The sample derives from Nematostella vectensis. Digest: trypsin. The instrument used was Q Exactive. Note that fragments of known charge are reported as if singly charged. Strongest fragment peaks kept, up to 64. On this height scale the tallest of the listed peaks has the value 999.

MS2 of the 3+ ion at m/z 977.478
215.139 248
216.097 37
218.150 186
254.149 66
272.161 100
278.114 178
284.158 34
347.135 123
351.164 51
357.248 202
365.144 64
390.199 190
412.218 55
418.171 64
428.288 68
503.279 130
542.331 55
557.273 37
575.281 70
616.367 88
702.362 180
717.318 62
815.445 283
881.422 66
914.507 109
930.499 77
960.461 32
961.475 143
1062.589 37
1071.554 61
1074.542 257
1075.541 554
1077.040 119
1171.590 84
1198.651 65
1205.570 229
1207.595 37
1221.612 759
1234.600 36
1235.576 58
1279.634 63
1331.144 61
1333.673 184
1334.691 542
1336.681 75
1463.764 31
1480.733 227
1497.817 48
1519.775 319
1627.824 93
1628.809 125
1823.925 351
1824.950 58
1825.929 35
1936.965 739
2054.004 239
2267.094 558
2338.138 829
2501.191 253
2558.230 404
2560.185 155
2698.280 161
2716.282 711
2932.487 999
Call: TLGTGYADVDNPVFFKENTNMLLGDAK, probability 0.99
Mods: none
Explained intensity: 43%
Residues the ladder does not order: T1-L2, D8-N11, P12-V13, E17-M21, G24-D25, A26-K27
Peak identities: 215.139 (b2), 216.097 (int(NT)), 218.150 (y2), 254.149 (b3-H2O), 272.161 (b3), 347.135 (int(TNM)), 390.199 (y4), 412.218 (b5-H2O), 503.279 (y5), 575.281 (b6-H2O), 616.367 (y6), 1205.570 (y11), 1279.634 (y23^2), 1333.673 (y12), 1480.733 (y13), 1627.824 (y14), 1823.925 (y16), 2267.094 (y20), 2338.138 (y21), 2501.191 (y22), 2558.230 (y23), 2698.280 (y25-H2O), 2716.282 (y25)